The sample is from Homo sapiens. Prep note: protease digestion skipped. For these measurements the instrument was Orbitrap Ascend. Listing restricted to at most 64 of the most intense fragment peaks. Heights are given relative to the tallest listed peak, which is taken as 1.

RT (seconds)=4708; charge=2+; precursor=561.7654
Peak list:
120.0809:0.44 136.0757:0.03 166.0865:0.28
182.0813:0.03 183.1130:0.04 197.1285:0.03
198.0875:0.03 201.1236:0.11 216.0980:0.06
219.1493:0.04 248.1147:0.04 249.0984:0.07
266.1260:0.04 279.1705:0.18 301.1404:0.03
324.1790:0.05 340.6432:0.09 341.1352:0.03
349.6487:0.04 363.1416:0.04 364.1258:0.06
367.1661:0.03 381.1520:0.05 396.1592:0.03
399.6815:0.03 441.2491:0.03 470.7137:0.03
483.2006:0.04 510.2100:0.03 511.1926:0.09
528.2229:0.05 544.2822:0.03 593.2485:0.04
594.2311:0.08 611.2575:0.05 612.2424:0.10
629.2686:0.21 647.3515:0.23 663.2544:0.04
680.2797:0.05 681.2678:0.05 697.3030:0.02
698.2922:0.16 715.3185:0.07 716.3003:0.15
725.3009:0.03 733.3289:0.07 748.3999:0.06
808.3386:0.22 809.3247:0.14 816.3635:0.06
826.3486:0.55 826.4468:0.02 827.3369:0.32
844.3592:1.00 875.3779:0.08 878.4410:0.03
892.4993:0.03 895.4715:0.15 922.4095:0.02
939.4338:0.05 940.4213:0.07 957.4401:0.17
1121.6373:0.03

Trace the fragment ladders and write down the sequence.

The precursor at m/z 561.7654 with charge 2+ has a neutral mass of 1121.516 Da.

b ladder from the N-terminus, baseline proton = 1.007:
b2 266.1260: +265.1187 = a gap, perhaps H + Q
b3 381.1520: +115.0260 = D
b4 528.2229: +147.0709 = F
b5 629.2686: +101.0457 = T
b6 716.3003: +87.0317 = S
b7 844.3592: +128.0589 = Q
b8 957.4401: +113.0809 = L/I
How far from the last b ion to MH+ minus water? 147.07 = F

Putting the steps together: [265.1187]DFTSQLF. This is not a full sequence. Each L may be isoleucine.

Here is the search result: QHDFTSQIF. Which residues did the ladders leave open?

- QH: calculated 265.117, observed 265.1187
The whole peptide comes to 1121.514 Da, against 1121.516 measured.

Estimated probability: 0.99
Marked peaks: 844.3592 -> b7, 826.3486 -> b7-H2O, 120.0809 -> immonium F, 827.3369 -> b7-NH3, 166.0865 -> y1, 629.2686 -> b5, 279.1705 -> y2, 957.4401 -> b8, 698.2922 -> b6-H2O, 716.3003 -> b6, 612.2424 -> b5-NH3, 511.1926 -> b4-NH3, 940.4213 -> b8-NH3, 249.0984 -> b2-NH3, 364.1258 -> b3-NH3, 216.0980 -> int. SQ, 816.3635 -> a7, 528.2229 -> b4, 939.4338 -> b8-H2O, 381.1520 -> b3, 611.2575 -> b5-H2O, 248.1147 -> b2-H2O, 349.6487 -> b6-H2O(2+), 266.1260 -> b2, 363.1416 -> b3-H2O, 198.0875 -> int. SQ-H2O, 510.2100 -> b4-H2O, 470.7137 -> b8-NH3(2+)